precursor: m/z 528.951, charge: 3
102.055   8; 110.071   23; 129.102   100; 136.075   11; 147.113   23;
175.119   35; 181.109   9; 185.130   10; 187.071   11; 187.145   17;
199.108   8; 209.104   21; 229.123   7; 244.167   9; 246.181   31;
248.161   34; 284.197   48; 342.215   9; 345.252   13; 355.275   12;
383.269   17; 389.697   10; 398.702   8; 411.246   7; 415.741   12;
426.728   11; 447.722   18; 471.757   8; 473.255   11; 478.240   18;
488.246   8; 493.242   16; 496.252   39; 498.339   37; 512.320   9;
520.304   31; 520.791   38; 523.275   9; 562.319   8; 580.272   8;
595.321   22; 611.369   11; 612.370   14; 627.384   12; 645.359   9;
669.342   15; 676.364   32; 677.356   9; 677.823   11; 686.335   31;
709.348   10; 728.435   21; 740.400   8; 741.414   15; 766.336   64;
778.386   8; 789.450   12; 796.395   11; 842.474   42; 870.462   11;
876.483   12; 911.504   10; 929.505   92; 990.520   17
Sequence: HATSVVNSLNAKDTK
ID confidence: 0.99
Other possibilities: -
Modified residues: none
Monoisotopic mass: 1583.8267 Da
Bond coverage: 9 of 14
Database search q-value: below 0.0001
Protein: Peptidoglycan-binding lysin domain protein (Celly_0224, F0RH21)
Location: 663-677
Protein's organism: Cellulophaga lytica
Neutral mass: 1583.831 Da
Stretches of unproven order: H1-A2, T3-V5, A11-D13
Fragment ions:
129.102	y1-H2O
496.252	b5
248.161	y2
676.364	y6
147.113	y1
110.071	imm H
595.321	b6
209.104	b2
478.240	b5-H2O
990.520	y9
669.342	b13^2
876.483	y8
789.450	y7
796.395	b8
389.697	b8-H2O^2
181.109	a2
523.275	precursor-NH3^3
562.319	y5
398.702	b8^2
778.386	b8-H2O
Likely interfering peptide: KSNTEPIIR [z=2] - y1 175.119, y4 498.339, y5 627.384, y6 728.435, y7 842.474, y8 929.505

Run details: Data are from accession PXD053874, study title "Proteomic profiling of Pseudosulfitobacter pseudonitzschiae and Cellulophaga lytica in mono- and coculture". Species in the dataset: Cellulophaga lytica and Pseudosulfitobacter pseudonitzschiae. The enzyme used for digestion was trypsin. Fragmentation by HCD; spectra measured on Orbitrap Exploris 480.